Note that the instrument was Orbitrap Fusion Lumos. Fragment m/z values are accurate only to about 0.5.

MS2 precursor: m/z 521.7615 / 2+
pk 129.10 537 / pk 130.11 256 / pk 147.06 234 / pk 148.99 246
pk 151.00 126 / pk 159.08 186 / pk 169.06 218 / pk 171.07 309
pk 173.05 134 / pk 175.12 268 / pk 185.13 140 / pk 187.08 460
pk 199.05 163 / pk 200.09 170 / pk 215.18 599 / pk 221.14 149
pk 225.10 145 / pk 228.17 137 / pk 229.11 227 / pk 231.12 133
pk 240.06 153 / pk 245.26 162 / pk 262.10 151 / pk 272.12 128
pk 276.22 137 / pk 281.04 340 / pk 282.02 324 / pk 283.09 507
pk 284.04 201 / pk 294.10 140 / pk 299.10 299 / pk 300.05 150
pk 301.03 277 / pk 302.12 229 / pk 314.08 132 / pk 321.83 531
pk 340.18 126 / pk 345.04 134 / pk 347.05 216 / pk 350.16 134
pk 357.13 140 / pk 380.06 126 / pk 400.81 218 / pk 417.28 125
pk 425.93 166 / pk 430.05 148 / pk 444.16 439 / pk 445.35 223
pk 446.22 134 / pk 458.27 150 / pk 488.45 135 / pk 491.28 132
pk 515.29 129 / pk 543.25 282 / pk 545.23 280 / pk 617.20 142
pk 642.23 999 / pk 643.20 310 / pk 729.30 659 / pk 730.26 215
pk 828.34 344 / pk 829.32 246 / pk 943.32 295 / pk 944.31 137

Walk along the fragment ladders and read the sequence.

The neutral mass calculated from the precursor m/z 521.7615 and charge 2+ is 1041.508 Da.

With water plus a proton (19.018) as the starting point, the y ladder from the C-terminus reads:
y1 147.06: +128.04 = K/Q
y(n) 314.08: +167.02 = a gap of unknown composition
y(n) 828.34: +514.26 = a gap of unknown composition
y(n) 943.32: +114.98 = D
Delta mass, final y ion to intact peptide (MH+): 99.20 = V

From the N-terminus, the b series, with one proton (1.007) as its origin:
b2 215.18: +214.17 = a gap, perhaps D + V, or L/I + T
b(n) 543.25: +328.07 = a gap of unknown composition
b(n) 642.23: +98.98 = V
b(n) 729.30: +87.07 = S
Last b ion to MH+ minus water: 295.21 = a gap of unknown composition

Putting the steps together: VD<328.07>VS<167.02>(K/Q). This is not a full sequence.

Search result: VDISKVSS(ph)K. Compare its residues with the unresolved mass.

Gap 328.07 -> ISK (328.211)
Gap 167.02 -> S(ph) (166.998)
Its calculated mass is 1041.511 Da, and the precursor gives 1041.508.

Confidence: probable, 90%
Identified fragments:
ion	m/z
y1	147.06
y2	314.08
y7	828.34
y8	943.32
b2	215.18
b5	543.25
b6	642.23
b6^2	321.83
b7	729.30
y1-H2O	129.10
y6-H3PO4	617.20
a2	187.08
a5	515.29
b6 M+1	643.20
b7 M+1	730.26
y8 M+1	944.31